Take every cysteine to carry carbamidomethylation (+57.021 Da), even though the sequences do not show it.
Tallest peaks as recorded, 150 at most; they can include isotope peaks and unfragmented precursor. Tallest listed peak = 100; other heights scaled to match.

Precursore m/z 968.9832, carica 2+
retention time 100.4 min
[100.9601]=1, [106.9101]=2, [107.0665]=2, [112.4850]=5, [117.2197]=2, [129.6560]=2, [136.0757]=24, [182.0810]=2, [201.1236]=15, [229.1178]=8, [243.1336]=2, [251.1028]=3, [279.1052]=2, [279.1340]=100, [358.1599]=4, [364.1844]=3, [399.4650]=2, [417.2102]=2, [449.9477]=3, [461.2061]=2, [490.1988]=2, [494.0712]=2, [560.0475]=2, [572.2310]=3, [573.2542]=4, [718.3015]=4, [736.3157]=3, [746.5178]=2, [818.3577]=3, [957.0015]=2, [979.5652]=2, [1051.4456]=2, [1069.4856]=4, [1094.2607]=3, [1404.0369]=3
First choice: DLEQSYVYAISYLIPY
Confidence in the match: strong, 90%
PTMs: none; Theoretical neutral mass: 1935.9506 Da; Bonds covered: 7 of 15; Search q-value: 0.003; Neutral mass: 1935.952 Da; Termini: one end was not made by the enzyme; Order not fixed by the main ion series: D1-L2, Q4-S5, V7-A9, I10-I14
Peak identities: 182.0810 is y1; 279.1340 is y2; 229.1178 is b2; 358.1599 is b3; 573.2542 is b5; 736.3157 is b6; 1069.4856 is b9; 718.3015 is b6-H2O; 818.3577 is b7-NH3; 201.1236 is a2; 243.1336 is int LE; 251.1028 is int SY; 364.1844 is int ISY; 136.0757 is immonium Y

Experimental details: Sample conditions: organism: Treponema pedis; material: cell pellet. enzyme=trypsin. Spectra from Q Exactive.